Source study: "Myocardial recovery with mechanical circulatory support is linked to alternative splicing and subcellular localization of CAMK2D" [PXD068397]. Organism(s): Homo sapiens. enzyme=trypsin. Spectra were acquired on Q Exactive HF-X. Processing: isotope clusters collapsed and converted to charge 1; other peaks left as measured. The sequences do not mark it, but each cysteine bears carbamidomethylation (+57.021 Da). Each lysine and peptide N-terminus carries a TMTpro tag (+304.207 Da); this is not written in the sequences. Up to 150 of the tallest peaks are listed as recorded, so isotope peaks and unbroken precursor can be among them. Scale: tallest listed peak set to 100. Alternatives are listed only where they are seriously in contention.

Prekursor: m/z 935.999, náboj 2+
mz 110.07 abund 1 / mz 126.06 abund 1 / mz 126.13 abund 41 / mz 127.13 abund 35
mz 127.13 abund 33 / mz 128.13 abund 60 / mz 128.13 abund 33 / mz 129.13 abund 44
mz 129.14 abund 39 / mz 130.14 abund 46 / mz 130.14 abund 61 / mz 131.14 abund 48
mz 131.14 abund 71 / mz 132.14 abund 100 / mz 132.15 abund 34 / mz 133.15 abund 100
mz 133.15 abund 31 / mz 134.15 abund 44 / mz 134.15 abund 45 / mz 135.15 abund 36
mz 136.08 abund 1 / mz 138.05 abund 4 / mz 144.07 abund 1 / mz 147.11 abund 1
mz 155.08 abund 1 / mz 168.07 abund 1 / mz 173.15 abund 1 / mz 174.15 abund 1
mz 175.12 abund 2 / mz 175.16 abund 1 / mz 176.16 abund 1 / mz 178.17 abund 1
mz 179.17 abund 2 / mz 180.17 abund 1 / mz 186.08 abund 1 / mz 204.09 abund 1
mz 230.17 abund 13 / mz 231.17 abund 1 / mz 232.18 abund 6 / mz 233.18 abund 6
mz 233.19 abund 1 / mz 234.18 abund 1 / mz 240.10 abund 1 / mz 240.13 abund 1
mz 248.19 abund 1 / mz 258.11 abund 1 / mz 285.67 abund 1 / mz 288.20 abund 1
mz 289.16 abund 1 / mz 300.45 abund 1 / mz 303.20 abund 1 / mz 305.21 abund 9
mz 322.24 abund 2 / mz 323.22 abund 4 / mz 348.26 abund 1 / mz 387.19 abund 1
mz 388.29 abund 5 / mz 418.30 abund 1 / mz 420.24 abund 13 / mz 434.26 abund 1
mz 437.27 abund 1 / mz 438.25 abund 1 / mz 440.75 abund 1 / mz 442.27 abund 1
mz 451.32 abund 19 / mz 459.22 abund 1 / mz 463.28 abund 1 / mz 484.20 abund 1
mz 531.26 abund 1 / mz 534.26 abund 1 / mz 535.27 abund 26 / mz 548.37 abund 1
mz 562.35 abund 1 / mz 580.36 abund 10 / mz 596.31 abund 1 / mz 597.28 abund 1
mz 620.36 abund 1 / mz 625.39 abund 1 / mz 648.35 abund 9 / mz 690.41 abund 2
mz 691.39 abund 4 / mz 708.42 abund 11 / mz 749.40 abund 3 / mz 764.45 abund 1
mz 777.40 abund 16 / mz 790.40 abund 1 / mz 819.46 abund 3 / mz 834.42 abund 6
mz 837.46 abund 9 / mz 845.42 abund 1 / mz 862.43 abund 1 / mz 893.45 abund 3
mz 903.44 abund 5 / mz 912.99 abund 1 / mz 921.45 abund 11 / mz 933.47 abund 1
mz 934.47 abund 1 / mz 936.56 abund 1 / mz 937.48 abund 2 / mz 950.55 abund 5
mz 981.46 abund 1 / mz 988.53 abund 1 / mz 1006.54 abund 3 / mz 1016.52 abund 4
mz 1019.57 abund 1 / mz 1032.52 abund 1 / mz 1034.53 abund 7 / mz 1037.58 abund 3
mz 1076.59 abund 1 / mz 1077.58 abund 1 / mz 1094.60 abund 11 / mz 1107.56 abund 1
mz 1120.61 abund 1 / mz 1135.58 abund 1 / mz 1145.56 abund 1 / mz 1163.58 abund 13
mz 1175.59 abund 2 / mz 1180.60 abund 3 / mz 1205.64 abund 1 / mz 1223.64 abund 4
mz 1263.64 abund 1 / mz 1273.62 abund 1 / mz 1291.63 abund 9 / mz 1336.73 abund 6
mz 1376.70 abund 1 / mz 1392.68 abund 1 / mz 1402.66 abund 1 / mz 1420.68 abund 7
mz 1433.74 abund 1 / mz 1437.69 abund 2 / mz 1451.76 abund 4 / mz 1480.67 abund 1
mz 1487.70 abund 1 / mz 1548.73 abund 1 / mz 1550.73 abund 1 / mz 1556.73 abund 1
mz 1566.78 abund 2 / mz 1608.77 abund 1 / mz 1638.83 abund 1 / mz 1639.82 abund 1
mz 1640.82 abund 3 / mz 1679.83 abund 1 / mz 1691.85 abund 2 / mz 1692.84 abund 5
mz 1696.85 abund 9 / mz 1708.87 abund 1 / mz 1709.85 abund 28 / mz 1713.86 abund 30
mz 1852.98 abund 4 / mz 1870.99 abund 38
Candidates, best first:
1. DDLEGSLEQEK (prob. 0.99)
Mods: only the fixed ones | Theoretical neutral mass: 1869.9817 Da | Bond coverage: 10 of 10 | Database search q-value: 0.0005 | Specificity: one end was not made by the enzyme | Order taken from the database: none
Annotation: 126.13 [reporter], 127.13 [reporter], 127.13 [reporter], 128.13 [reporter], 128.13 [reporter], 129.13 [reporter], 129.14 [reporter], 130.14 [reporter], 130.14 [reporter], 131.14 [reporter], 131.14 [reporter], 132.14 [reporter], 132.15 [reporter], 133.15 [reporter], 133.15 [reporter], 134.15 [reporter], 134.15 [reporter], 135.15 [reporter], 240.10 [int EQ-H2O], 258.11 [int EQ], 305.21 [cleaved tag], 387.19 [int LEGS], 420.24 [b(1)+], 451.32 [y(1)+], 535.27 [b(2)+], 562.35 [y(2)-H2O+], 580.36 [y(2)+], 620.36 [a(3)+], 648.35 [b(3)+], 690.41 [y(3)-H2O+], 691.39 [y(3)-NH3+], 708.42 [y(3)+], 749.40 [a(4)+], 777.40 [b(4)+], 819.46 [y(4)-H2O+], 834.42 [b(5)+], 837.46 [y(4)+], 893.45 [a(6)+], 903.44 [b(6)-H2O+], 921.45 [b(6)+], 950.55 [y(5)+], 1006.54 [a(7)+], 1016.52 [b(7)-H2O+], 1019.57 [y(6)-H2O+], 1034.53 [b(7)+], 1037.58 [y(6)+], 1076.59 [y(7)-H2O+], 1077.58 [y(7)-NH3+], 1094.60 [y(7)+], 1135.58 [a(8)+], 1145.56 [b(8)-H2O+], 1163.58 [b(8)+], 1205.64 [y(8)-H2O+], 1223.64 [y(8)+], 1263.64 [a(9)+], 1273.62 [b(9)-H2O+], 1291.63 [b(9)+], 1336.73 [y(9)+], 1392.68 [a(10)+], 1402.66 [b(10)-H2O+], 1420.68 [b(10)+], 1433.74 [y(10)-H2O+], 1451.76 [y(10)+], 1870.99 [prec+]